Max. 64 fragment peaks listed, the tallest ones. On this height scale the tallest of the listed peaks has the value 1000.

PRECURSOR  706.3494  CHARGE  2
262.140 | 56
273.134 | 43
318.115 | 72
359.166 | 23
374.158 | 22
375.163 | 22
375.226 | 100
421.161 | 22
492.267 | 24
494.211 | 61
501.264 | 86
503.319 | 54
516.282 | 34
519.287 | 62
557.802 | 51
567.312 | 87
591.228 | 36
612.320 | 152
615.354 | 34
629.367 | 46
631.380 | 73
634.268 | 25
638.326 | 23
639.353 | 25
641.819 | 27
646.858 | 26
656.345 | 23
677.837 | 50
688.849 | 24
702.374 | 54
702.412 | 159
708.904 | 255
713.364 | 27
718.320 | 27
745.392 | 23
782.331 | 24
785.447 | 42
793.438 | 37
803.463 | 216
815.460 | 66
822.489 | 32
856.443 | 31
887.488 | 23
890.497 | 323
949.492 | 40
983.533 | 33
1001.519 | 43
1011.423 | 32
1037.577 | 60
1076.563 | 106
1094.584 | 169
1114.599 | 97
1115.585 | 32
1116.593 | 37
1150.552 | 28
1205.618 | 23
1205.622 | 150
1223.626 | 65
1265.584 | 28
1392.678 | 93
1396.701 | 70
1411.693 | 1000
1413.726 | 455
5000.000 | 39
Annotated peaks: 262.140 = y2, 375.226 = y3, 503.319 = y4, 631.380 = y5, 702.412 = y6, 803.463 = y7, 890.497 = y8, 1037.577 = y9, 519.287 = y9^2+, 1094.584 = y10, 1223.626 = y11, 612.320 = y11^2+, 677.837 = y12^2+, 318.115 = b3, 1150.552 = b11, 1265.584 = b12, 785.447 = y7-H2O, 1076.563 = y10-H2O, 1205.618 = y11-H2O, 591.228 = b6-H2O, 1411.693 = precursor
Proposed peptides:
- GMEGFSTAQKLDK	0.99
Molecular formula: C60H98N16O21S
Monoisotopic mass: 1410.6813 Da
Backbone bonds with an ion: 12 of 12
Precursor neutral mass: 1410.684 Da

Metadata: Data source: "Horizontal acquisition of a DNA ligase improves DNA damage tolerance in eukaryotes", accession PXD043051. In terms of species, the sample is from Adineta vaga. The enzyme used for digestion was trypsin. Mass spectrometer: timsTOF Pro.